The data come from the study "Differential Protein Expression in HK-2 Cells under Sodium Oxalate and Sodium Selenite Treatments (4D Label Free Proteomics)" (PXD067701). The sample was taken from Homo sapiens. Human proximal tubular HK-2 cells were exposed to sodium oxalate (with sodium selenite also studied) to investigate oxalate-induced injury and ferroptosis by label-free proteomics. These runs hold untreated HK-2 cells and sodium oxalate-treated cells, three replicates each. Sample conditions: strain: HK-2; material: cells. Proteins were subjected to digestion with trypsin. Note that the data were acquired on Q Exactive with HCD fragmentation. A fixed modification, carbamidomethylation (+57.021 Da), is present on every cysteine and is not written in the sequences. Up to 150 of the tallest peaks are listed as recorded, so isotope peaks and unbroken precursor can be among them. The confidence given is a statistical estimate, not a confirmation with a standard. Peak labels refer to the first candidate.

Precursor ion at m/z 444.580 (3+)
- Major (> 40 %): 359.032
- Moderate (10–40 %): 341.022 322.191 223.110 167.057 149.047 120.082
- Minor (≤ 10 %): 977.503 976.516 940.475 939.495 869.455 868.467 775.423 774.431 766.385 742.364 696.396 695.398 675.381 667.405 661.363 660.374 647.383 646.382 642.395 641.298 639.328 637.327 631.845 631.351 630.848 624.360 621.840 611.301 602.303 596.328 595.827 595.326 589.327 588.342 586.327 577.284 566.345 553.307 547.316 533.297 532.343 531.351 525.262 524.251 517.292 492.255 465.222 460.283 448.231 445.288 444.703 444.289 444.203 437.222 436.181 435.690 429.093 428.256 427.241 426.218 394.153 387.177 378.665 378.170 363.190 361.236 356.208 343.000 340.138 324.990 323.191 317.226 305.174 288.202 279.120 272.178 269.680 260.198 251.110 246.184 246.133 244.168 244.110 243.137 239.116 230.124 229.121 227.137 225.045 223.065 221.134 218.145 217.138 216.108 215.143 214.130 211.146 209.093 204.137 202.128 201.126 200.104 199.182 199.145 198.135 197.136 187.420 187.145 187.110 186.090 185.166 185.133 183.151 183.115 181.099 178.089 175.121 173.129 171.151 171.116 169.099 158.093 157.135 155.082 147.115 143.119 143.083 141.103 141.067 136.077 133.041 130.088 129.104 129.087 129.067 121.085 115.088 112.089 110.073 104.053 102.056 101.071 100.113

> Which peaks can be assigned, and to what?
175.121 -> y1, 322.191 -> y2, 437.222 -> y3, 524.251 -> y4, 637.327 -> y5, 766.385 -> y6, 976.516 -> y8, 595.326 -> y10²⁺, 630.848 -> y11²⁺, 143.083 -> b2, 200.104 -> b3, 356.208 -> b4, 227.137 -> b5²⁺, 566.345 -> b6, 695.398 -> b7, 158.093 -> y1-NH3, 586.327 -> y10-H2O²⁺, 621.840 -> y11-H2O²⁺, 115.088 -> a2, 102.056 -> imm E, 112.089 -> imm R-NH3, 120.082 -> imm F, 121.085 -> imm F+i, 323.191 -> y2+i, 595.827 -> y10²⁺+i, 596.328 -> y10²⁺+2i, 631.351 -> y11²⁺+i, 696.396 -> b7+i

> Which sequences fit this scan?
AAGRPLELSDFR
Estimated confidence: 0.99
Alternative assignments: none

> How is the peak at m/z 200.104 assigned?
The m/z 200.104 peak is b3, meaning the first 3 residues (AAG), charge 1+.